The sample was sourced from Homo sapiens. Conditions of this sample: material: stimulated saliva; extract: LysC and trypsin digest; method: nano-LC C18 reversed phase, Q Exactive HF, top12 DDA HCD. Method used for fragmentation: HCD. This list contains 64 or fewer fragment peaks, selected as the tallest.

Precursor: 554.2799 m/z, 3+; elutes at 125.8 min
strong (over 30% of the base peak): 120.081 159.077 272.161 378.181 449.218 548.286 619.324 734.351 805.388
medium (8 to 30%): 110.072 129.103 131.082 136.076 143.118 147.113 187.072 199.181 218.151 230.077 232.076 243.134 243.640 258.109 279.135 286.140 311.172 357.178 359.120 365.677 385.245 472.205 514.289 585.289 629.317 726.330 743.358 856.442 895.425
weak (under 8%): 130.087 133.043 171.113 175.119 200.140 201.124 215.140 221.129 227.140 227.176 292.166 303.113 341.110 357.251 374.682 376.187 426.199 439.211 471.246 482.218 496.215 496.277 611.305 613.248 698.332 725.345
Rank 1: SALLQ(+0.98)DNIADAVAC(+57.02)AK
Confidence: firm
Alternatives: none
Molecular formula: C69H117N19O26S
Error: +2.5 ppm
Source protein: Lysozyme C (LYZ, P61626)
Location: 100-115
Organism: Homo sapiens
Precursor neutral mass: 1659.818 Da
Ions assigned: 129.103 (y1-H2O), 130.087 (y1-NH3), 131.082 (a2), 133.043 (Imm-C(cam)), 143.118 (int AV-CO), 147.113 (y1), 159.077 (b2), 171.113 (int AV), 187.072 (int AD), 199.181 (int LL-CO), 200.140 (y2-H2O), 201.124 (y2-NH3), 215.140 (int LQ(+0.98)-CO), 218.151 (y2), 227.176 (int LL), 230.077 (int DN), 232.076 (int AC(+57.02)), 243.134 (int LQ(+0.98)), 258.109 (int ADA), 272.161 (b3), 286.140 (int DAV), 303.113 (int AC(+57.02)A), 357.178 (int ADAV), 357.251 (a4), 359.120 (int Q(+0.98)DN), 378.181 (y3), 385.245 (b4), 449.218 (y4), 471.246 (int LLQ(+0.98)D), 472.205 (int LQ(+0.98)DN), 496.277 (b5-H2O), 514.289 (b5), 548.286 (y5), 611.305 (b6-H2O), 619.324 (y6), 629.317 (b6), 725.345 (b7-H2O), 726.330 (b7-NH3), 734.351 (y7), 743.358 (b7), 805.388 (y8), 856.442 (b8)